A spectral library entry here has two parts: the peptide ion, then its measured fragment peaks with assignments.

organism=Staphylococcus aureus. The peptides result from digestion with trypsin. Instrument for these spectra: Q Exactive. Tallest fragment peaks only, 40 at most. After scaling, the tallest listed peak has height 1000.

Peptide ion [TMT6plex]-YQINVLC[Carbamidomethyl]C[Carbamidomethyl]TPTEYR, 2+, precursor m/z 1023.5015
136.076 71 Y immonium
158.092 79 y1-17
175.119 353 y1
188.160 78
230.170 1000 intact tag
321.155 73 y2-17
338.182 528 y2
365.238 268 a1
393.233 553 b1
493.297 160 a2
521.292 743 b2
606.381 138 a3
634.375 241 b3
648.299 117 y5-17
665.325 197 y5
748.418 535 b4
766.373 76 y6
819.491 92 a5
847.486 379 b5
926.400 78 y7
960.572 273 b6
967.506 181
978.497 72
1001.991 239
1014.995 87 parent-17^2
1015.490 255
1054.666 83
1086.433 181 y8
1128.566 88
1155.713 76
1199.518 174 y9
1298.586 75 y10
1412.631 183 y11
1525.712 96 y12
1526.717 236
1637.745 70
1653.769 84 y13
1654.773 217
1817.838 164
1888.875 286
Probability correct: 99%